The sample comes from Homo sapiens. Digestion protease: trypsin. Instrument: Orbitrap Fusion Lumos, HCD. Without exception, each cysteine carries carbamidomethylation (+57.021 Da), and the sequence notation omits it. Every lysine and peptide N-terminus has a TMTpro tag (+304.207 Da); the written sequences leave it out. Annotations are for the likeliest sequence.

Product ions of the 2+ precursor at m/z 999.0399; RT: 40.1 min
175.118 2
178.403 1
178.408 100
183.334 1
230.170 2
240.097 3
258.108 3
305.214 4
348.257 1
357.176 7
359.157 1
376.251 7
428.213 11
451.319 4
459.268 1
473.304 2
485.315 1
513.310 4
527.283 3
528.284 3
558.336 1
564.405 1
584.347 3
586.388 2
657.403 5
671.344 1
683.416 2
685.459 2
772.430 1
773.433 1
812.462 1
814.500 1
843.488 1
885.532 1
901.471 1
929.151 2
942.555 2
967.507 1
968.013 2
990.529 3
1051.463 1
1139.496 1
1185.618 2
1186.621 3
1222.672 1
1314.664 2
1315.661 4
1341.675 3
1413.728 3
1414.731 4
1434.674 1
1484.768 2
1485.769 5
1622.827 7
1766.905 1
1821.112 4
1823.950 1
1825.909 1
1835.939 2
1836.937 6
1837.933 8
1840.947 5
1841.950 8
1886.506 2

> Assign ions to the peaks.
175.118 [y1 +R], 459.268 [y4 +GNL], 558.336 [y5 +V], 657.403 [y6 +V], 772.430 [y7 +D], 901.471 [y8 +E], 1185.618 [y11 +GQV], 1314.664 [y12 +E], 1413.728 [y13 +V], 1484.768 [y14 +A], 376.251 [b1 +A], 513.310 [b2 +H], 584.347 [b3 +A], 683.416 [b4 +V], 812.462 [b5 +E], 348.257 [a1], 485.315 [a2], 990.529 [precursor-NH3++], 305.214 [tag ion], 1186.621 [y11 M+1], 1414.731 [y13 M+1]

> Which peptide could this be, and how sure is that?
AHAVEGQVEDVVGNLR 99%

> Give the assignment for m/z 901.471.
The peak at m/z 901.471 is y8: the last 8 residues (EDVVGNLR), charge 1+.